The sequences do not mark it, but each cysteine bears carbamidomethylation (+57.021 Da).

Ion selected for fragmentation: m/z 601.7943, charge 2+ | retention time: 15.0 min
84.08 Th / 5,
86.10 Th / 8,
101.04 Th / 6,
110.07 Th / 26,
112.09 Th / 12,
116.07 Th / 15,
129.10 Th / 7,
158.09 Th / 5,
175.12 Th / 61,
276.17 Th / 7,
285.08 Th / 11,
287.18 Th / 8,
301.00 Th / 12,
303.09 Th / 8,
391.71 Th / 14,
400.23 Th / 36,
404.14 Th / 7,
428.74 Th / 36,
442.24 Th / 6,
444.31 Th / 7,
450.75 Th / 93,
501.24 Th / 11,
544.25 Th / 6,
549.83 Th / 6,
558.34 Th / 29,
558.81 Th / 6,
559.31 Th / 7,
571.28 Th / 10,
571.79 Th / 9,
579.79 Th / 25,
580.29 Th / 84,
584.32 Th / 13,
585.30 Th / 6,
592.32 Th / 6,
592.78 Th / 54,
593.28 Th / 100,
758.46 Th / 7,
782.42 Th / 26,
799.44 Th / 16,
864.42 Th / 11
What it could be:
1. [+43.0058]-GSDTPEEIRR | moderate, 80%
Identified fragments: 593.28 [precursor-NH3++], 450.75 [y(7)++], 175.12 [y(1)], 400.23 [y(6)++], 782.42 [y(6)-NH3], 799.44 [y(6)], 391.71 [y(6)-NH3++], 112.09 [immonium R-NH3], 285.08 [b(3)-H2O], 86.10 [immonium L/I], 303.09 [b(3)], 444.31 [y(3)], 404.14 [b(4)], 442.24 [y(7)-NH3++], 101.04 [b(1)], 158.09 [y(1)-NH3]

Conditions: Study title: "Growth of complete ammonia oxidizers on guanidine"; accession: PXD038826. Material from Candidatus Nitrospira inopinata was analysed. The digestion used trypsin. Data were collected with HCD fragmentation on Q Exactive HF.